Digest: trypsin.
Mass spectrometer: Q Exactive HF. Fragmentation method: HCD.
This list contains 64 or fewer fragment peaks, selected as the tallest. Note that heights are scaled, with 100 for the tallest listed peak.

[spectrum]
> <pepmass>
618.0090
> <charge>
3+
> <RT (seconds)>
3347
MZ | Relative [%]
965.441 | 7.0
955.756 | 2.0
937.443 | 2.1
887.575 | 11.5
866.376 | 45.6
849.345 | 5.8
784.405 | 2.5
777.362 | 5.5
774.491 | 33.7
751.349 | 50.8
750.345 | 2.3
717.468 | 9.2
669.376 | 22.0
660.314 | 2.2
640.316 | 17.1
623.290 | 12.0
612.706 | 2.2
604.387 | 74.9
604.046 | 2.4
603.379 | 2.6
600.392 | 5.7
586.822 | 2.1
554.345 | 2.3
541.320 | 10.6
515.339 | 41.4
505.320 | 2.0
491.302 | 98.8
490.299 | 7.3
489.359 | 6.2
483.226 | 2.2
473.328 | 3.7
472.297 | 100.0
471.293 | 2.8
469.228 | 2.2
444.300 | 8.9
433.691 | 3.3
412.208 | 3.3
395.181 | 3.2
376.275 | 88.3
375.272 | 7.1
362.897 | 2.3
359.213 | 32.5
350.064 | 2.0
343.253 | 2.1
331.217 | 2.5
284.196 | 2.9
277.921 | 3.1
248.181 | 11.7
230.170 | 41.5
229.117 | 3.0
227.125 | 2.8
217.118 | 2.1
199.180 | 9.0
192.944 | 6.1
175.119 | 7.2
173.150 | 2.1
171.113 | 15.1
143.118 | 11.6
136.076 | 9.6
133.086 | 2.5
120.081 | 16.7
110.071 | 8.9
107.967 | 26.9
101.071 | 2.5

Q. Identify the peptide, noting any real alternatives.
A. (+229.16)-EIC(+47.98)QDVLGLLDK(+229.16) (prob. 0.90)

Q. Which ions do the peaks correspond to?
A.
| m/z | ion |
|---|---|
| 101.07 | immonium Q |
| 143.12 | int. LG-CO |
| 171.11 | int. LG |
| 229.12 | int. LD |
| 230.17 | tag ion |
| 284.20 | int. LGL |
| 331.22 | a1 |
| 359.21 | b1 |
| 376.28 | y1 |
| 472.30 | b2 |
| 491.30 | y2 |
| 604.39 | y3 |
| 623.29 | b3 |
| 717.47 | y4 |
| 751.35 | b4 |
| 774.49 | y5 |
| 849.35 | b5-NH3 |
| 866.38 | b5 |
| 887.58 | y6 |
| 937.44 | a6 |
| 965.44 | b6 |

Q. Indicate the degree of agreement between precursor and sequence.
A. Taking 618.0094 as the calculated m/z, the error equals -0.7 ppm.

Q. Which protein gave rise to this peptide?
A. 14-3-3 protein zeta (A0A977P2M0), residues 93 to 104; the same sequence is also encoded elsewhere (other genes: 1).

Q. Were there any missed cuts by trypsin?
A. None.

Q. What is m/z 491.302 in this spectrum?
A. m/z 491.302 represents y2, namely the last 2 residues (DK), charge 1+.